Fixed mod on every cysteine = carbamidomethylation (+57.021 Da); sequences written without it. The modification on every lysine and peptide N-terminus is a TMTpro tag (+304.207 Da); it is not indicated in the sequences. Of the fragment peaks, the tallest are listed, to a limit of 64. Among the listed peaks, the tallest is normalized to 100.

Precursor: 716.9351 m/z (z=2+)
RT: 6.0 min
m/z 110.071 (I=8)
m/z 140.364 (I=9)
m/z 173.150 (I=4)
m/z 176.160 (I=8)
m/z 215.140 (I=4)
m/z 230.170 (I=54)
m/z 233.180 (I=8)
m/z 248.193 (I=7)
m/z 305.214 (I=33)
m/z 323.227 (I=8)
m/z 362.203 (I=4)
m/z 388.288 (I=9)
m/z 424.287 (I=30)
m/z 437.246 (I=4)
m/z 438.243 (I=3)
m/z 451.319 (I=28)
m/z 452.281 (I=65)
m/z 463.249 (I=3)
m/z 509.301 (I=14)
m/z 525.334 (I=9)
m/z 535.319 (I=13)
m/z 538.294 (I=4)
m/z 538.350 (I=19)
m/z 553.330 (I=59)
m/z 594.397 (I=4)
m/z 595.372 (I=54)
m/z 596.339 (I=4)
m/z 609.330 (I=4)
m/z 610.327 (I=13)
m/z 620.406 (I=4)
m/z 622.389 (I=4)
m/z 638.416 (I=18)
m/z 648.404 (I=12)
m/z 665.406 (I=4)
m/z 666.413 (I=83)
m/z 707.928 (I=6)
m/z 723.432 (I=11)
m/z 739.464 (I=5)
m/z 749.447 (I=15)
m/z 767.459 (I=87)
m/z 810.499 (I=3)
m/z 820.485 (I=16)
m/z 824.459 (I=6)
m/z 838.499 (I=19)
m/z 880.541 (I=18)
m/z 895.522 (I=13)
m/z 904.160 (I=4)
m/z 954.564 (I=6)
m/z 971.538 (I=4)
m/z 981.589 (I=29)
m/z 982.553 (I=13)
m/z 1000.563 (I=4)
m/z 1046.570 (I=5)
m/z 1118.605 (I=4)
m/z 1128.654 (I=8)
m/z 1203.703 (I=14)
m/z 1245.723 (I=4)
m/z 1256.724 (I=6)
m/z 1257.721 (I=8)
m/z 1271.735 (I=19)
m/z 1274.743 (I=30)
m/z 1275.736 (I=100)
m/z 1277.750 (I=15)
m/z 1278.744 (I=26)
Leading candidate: FTITAGSK [very strong]
Formula: C53[13C]14H111N11[15N]4O18
Backbone bonds with an ion: 7 of 7
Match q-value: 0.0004
Protein: Fatty acid-binding protein, liver (FABP1, P07148)
Residues: 50-57
Precursor neutral mass: 1431.856 Da
What each peak is:
m/z 110.071 (I=8) [unknown]
m/z 140.364 (I=9) [unknown]
m/z 173.150 (I=4) [unknown]
m/z 176.160 (I=8) [unknown]
m/z 215.140 (I=4) [internal TI]
m/z 230.170 (I=54) [unknown]
m/z 233.180 (I=8) [unknown]
m/z 248.193 (I=7) [unknown]
m/z 305.214 (I=33) [intact tag]
m/z 323.227 (I=8) [unknown]
m/z 362.203 (I=4) [unknown]
m/z 388.288 (I=9) [unknown]
m/z 424.287 (I=30) [a1]
m/z 437.246 (I=4) [unknown]
m/z 438.243 (I=3) [unknown]
m/z 451.319 (I=28) [y1]
m/z 452.281 (I=65) [b1]
m/z 463.249 (I=3) [unknown]
m/z 509.301 (I=14) [unknown]
m/z 525.334 (I=9) [a2]
m/z 535.319 (I=13) [b2-H2O]
m/z 538.294 (I=4) [unknown]
m/z 538.350 (I=19) [y2]
m/z 553.330 (I=59) [b2]
m/z 594.397 (I=4) [unknown]
m/z 595.372 (I=54) [y3]
m/z 596.339 (I=4) [unknown]
m/z 609.330 (I=4) [unknown]
m/z 610.327 (I=13) [unknown]
m/z 620.406 (I=4) [unknown]
m/z 622.389 (I=4) [unknown]
m/z 638.416 (I=18) [a3]
m/z 648.404 (I=12) [b3-H2O]
m/z 665.406 (I=4) [unknown]
m/z 666.413 (I=83) [b3]
m/z 707.928 (I=6) [precursor-H2O²⁺]
m/z 723.432 (I=11) [unknown]
m/z 739.464 (I=5) [a4]
m/z 749.447 (I=15) [b4-H2O]
m/z 767.459 (I=87) [b4]
m/z 810.499 (I=3) [a5]
m/z 820.485 (I=16) [b5-H2O]
m/z 824.459 (I=6) [unknown]
m/z 838.499 (I=19) [b5]
m/z 880.541 (I=18) [y6]
m/z 895.522 (I=13) [b6]
m/z 904.160 (I=4) [unknown]
m/z 954.564 (I=6) [unknown]
m/z 971.538 (I=4) [unknown]
m/z 981.589 (I=29) [y7]
m/z 982.553 (I=13) [b7]
m/z 1000.563 (I=4) [unknown]
m/z 1046.570 (I=5) [unknown]
m/z 1118.605 (I=4) [unknown]
m/z 1128.654 (I=8) [unknown]
m/z 1203.703 (I=14) [unknown]
m/z 1245.723 (I=4) [unknown]
m/z 1256.724 (I=6) [unknown]
m/z 1257.721 (I=8) [unknown]
m/z 1271.735 (I=19) [unknown]
m/z 1274.743 (I=30) [unknown]
m/z 1275.736 (I=100) [unknown]
m/z 1277.750 (I=15) [unknown]
m/z 1278.744 (I=26) [unknown]

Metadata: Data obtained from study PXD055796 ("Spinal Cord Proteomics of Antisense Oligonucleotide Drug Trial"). Organism: Homo sapiens. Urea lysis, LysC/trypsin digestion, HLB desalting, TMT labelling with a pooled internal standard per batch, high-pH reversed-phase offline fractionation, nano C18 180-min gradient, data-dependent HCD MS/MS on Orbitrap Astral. Recorded for this sample: run type: fraction series; material: spinal cord tissue; extract: high-pH reversed-phase peptide fraction; fraction: 28. The digesting enzyme was trypsin. These are HCD spectra acquired on Orbitrap Astral.